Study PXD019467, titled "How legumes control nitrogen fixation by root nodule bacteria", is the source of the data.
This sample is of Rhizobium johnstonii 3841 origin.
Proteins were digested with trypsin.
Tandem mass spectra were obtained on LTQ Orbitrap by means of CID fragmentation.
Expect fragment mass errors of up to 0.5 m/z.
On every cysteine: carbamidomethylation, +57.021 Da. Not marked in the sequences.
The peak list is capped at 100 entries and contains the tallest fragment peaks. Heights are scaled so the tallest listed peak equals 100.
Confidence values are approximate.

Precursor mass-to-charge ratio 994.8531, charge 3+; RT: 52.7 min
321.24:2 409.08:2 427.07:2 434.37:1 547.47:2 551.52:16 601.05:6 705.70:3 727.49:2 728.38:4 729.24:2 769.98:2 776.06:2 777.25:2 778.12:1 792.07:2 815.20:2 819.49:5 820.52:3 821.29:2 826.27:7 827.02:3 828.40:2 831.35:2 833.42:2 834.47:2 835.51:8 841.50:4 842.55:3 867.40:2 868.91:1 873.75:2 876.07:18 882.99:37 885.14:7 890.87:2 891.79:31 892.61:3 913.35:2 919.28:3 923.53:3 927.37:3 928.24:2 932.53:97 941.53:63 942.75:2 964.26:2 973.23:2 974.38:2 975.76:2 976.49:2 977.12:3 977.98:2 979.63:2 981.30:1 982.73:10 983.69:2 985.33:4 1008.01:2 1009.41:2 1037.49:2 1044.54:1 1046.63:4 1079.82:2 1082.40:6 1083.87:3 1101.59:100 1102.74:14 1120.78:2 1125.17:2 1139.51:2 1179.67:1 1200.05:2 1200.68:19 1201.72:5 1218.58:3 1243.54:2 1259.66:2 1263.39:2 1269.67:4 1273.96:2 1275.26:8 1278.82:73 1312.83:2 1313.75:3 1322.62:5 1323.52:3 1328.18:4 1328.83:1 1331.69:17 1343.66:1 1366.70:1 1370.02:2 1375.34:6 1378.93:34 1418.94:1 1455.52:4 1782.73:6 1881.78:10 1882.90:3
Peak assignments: 1101.59 y11, 932.53 b17-H2O++, 1278.82 y24++, 941.53 b17++, 882.99 b16-H2O++, 1378.93 y26++, 891.79 b16++, 1200.68 y12, 1331.69 b25++, 551.52 y11++, 1102.74 y11 isotope, 982.73 y19-NH3++, 1881.78 b17, 835.51 b15++, 1275.26 b24++, 1782.73 b16, 601.05 y12++, 1375.34 b26++, 1322.62 b25-H2O++, 1201.72 y12 isotope, 1328.18 y25++, 1046.63 b19++, 1269.67 y24-H2O++, 1882.90 b17 isotope, 1313.75 y13, 1218.58 b23++, 769.98 y15-H2O++, 547.47 y5, 321.24 y3
Interpretation: IITVPTFVMHGDDDQIVPIADSALLSSK (99%)
Chemical formula: C133H216N32O43S; Theoretical neutral mass: 2981.5420 Da; Precursor error: -1.5 ppm; Explained intensity: 76%; Backbone bonds with an ion: 11 of 27; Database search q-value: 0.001; Source protein: Non-heme chloroperoxidase (cpo1, Q1MF17); Organism: Rhizobium johnstonii; Stretches of unproven order: P5-Q15, P18-I19, A20-A23, S27-K28